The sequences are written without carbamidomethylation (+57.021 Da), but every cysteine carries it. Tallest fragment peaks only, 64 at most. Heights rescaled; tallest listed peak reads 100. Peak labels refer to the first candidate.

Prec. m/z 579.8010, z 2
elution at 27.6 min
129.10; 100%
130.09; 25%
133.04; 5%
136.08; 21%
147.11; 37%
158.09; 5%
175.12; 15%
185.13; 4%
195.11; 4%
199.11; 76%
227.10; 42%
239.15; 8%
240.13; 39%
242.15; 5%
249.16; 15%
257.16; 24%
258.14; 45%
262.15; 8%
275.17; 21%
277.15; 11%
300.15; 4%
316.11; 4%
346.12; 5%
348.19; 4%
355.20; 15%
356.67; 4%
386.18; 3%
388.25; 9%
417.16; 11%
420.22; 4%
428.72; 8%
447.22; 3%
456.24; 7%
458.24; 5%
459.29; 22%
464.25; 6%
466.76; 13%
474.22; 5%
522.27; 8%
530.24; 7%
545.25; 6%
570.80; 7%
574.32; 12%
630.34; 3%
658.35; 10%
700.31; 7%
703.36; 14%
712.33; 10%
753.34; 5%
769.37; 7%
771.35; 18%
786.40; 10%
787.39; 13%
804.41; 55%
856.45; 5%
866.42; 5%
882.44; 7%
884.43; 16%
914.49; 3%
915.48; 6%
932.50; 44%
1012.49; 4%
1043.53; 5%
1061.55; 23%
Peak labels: 147.11: y1 +K | 275.17: y2 +Q | 388.25: y3 +L | 459.29: y4 +A | 574.32: y5 +D | 703.36: y6 +E | 804.41: y7 +T | 932.50: y8 +K | 466.76: y8²⁺ | 1061.55: y9 +E | 227.10: b2 +PE | 355.20: b3 +K | 456.24: b4 +T | 700.31: b6 +ED | 771.35: b7 +A | 386.18: b7²⁺ | 884.43: b8 +L | 1012.49: b9 +Q | 129.10: y1-H2O | 130.09: y1-NH3 | 257.16: y2-H2O | 258.14: y2-NH3 | 786.40: y7-H2O | 787.39: y7-NH3 | 914.49: y8-H2O | 915.48: y8-NH3 | 458.24: y8-NH3²⁺ | 1043.53: y9-H2O | 522.27: y9-H2O²⁺ | 753.34: b7-H2O | 866.42: b8-H2O | 199.11: a2 | 856.45: a8 | 570.80: precursor-H2O²⁺ | 185.13: int(AL) | 242.15: int(LQ) | 300.15: int(DAL) | 316.11: int(EDA) | 346.12: int(TED) | 417.16: int(TEDA) | 474.22: int(KTED)
Likeliest peptide: PEKTEDALQK (confidence 0.99)
Mods: none; Calculated monoisotopic mass: 1157.5928 Da; Precursor mass error: -4.6 ppm; Termini: one end was not made by the enzyme; Stretches of unproven order: none

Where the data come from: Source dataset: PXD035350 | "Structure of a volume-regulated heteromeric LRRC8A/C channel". The study covers Homo sapiens and Mus musculus. Proteolytic enzyme: trypsin. MS instrument: Orbitrap Exploris 480.